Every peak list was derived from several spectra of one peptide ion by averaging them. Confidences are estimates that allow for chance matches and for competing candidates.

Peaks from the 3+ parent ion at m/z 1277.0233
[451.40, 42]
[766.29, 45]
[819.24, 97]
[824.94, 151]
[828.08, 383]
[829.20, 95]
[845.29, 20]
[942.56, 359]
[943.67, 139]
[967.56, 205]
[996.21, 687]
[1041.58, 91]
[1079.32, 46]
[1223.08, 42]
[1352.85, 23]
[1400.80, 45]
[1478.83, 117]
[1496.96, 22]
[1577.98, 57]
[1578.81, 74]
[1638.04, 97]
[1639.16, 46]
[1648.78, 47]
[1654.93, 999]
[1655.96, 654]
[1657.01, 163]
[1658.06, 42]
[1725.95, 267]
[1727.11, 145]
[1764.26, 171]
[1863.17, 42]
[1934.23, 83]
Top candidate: (+304.21)-DC(+57.02)VPFLETLVVADVAGLAPGTGSLTVFTNEK(+304.21)
Estimated probability: 90%
PTMs: an iTRAQ 8-plex tag on the N-terminus, carbamidomethylation on C2 and an iTRAQ 8-plex tag on K31
Matched intensity: 85%
Backbone bonds with an ion: 11 of 30
Protein match: Aminomethyltransferase, mitochondrial (GDCST, O65396)
Species: Arabidopsis thaliana
Marked peaks: y1 (451.40), y5 (942.56), y6 (1041.58), y13 (1654.93), y13²⁺ (828.08), y14 (1725.95), b10 (1478.83), b11 (1577.98), b12 (1648.78), b12²⁺ (824.94), b14 (1863.17), b15 (1934.23), b15²⁺ (967.56), b16²⁺ (996.21), y13-NH3 (1638.04), b18-H2O²⁺ (1079.32), y5 M+1 (943.67), y13-NH3 M+1 (1639.16), y13 M+1 (1655.96), y14 M+1 (1727.11)

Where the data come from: The sample under study is from Arabidopsis thaliana. Ion dissociation was performed by CID. Fragment tolerance: 0.5 m/z.